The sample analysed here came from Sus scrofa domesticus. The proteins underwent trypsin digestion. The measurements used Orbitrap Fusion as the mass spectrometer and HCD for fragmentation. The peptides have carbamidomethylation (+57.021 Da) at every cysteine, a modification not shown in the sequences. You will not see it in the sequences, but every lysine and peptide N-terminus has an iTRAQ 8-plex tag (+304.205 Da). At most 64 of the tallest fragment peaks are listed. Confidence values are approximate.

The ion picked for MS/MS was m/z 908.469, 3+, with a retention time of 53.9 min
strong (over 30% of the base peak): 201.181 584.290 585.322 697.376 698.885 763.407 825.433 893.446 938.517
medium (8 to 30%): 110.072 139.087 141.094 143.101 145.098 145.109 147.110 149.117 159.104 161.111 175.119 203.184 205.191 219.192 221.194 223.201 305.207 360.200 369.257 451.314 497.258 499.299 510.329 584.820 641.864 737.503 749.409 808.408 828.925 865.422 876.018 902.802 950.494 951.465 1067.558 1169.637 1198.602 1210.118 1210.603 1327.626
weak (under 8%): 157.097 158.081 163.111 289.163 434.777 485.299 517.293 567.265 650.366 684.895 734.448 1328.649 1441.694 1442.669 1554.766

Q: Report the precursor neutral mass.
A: Taking the proton mass 1.00728 off the m/z and then multiplying by 3 gives 2722.385 Da.

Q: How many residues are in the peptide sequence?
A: Residue count: 18.

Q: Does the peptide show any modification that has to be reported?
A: None.

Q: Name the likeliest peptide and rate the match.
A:
1) KMEGDLNEMEIQLSHANR | 0.99

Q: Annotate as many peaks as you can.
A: 110.072 = Imm-H, 175.119 = y1, 289.163 = y2, 360.200 = y3, 369.257 = b1 2+, 434.777 = b2 2+, 497.258 = y4, 499.299 = b3 2+, 567.265 = y5-NH3, 584.290 = y5, 585.322 = b5 2+, 641.864 = b6 2+, 697.376 = y6, 698.885 = b7 2+, 737.503 = b1, 763.407 = b8 2+, 808.408 = y7-NH3, 825.433 = y7, 828.925 = b9 2+, 893.446 = b10 2+, 902.802 = prec-NH3 3+, 938.517 = y8, 1067.558 = y9, 1169.637 = b5, 1198.602 = y10, 1327.626 = y11, 1441.694 = y12, 1554.766 = y13

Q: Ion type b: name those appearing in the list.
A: b1, b2, b3, b5, b6, b7, b8, b9 and b10.